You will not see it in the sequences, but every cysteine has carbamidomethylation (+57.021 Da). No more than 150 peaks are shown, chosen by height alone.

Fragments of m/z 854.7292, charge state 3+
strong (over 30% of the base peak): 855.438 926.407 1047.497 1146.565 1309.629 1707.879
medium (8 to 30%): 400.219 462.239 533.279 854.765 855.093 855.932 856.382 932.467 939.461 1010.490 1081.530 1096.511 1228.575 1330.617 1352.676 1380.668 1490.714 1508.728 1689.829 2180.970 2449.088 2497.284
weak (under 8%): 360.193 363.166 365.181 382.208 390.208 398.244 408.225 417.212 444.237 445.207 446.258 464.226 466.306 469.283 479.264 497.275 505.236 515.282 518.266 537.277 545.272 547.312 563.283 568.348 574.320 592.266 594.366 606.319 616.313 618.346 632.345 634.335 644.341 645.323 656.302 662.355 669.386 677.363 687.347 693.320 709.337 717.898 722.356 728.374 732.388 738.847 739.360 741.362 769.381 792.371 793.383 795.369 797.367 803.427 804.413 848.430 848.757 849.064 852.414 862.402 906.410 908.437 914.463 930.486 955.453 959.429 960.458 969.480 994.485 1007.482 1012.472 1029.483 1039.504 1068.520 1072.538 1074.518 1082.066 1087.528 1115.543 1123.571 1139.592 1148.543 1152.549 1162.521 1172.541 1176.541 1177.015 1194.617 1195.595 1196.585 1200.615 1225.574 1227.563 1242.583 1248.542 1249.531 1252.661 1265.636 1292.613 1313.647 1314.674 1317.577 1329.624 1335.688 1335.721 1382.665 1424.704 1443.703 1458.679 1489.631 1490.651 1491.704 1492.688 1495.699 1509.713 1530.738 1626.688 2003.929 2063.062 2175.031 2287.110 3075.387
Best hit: LPGNPWTVAHGDSGSMVYTSN(deam)GSAR - high, 98%
Chemical formula: C109H164N32O38S
Cleavages seen: 14 of 24
Protein match: Peptidase (SRIMR7_37605, A0ABY3ZCK1)
Precursor neutral mass: 2561.166 Da
Order not fixed by the main ion series: G3-N4, W6-A9, G11-D12, S13-S15, G22-R25
Labelled peaks: {"365.18": "b4-17", "382.21": "b4", "390.21": "y4", "462.24": "b5-17", "479.26": "b5", "505.24": "y5", "537.28": "b10^2", "592.27": "y6", "693.32": "y7", "738.85": "b15^2", "795.37": "b16-18^2", "848.43": "b8-17", "849.06": "prec-17^3", "856.38": "y8", "955.45": "y9", "1029.48": "b20^2", "1176.54": "y23^2", "1228.58": "b12-17", "1317.58": "y13", "1458.68": "b15-18", "1489.63": "y15", "1626.69": "y16", "2180.97": "y21", "2449.09": "y24"}

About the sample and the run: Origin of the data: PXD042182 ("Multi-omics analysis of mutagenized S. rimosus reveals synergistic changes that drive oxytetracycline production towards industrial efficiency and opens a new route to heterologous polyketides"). Sample origin: Streptomyces rimosus subsp. rimosus. Sample details: material: cells. Cleaved with trypsin. Data acquired on Q Exactive HF. These are deconvoluted peaks, so an ion of higher charge, the precursor included, can appear at its 1+ m/z.